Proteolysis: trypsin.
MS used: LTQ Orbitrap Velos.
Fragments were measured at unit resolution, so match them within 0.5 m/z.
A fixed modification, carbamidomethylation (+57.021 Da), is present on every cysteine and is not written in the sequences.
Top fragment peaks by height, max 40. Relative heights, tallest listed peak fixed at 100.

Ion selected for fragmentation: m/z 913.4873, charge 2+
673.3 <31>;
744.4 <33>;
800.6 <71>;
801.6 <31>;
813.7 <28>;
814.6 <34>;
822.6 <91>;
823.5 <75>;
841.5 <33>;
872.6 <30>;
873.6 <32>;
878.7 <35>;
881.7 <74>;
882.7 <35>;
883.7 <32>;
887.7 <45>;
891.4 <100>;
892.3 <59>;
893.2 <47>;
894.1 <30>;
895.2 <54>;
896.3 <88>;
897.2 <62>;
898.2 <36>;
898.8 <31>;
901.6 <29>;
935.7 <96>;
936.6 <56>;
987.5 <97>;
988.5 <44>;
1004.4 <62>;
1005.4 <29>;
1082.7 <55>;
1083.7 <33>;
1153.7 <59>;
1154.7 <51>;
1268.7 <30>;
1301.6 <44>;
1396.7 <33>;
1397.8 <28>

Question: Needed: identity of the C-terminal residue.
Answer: Y = tyrosine.

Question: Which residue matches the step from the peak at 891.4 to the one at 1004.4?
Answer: The distance between the peaks is 113.0, which fits the residue mass of leucine or isoleucine (L/I), 113.1.

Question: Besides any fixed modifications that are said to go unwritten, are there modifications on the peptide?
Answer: Yep: oxidation on M15.

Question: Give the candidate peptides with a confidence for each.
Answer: ILGLKPTVIFADQTM[Oxidation]Y (confidence 99%)

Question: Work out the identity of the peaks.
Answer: y5 (673.3), y6 (744.4), y14^2 (800.6), b8 (822.6), y7 (891.4), y7 M+1 (892.3), b9 (935.7), b9 M+1 (936.6), y8 (1004.4), y8 M+1 (1005.4), b10 (1082.7), b10 M+1 (1083.7), b11 (1153.7), b11 M+1 (1154.7), b12 (1268.7), y11 (1301.6), b13 (1396.7), b13 M+1 (1397.8)

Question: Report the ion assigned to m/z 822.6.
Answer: The signal at m/z 822.6 corresponds to b8, namely the first 8 residues (ILGLKPTV), charge 1+.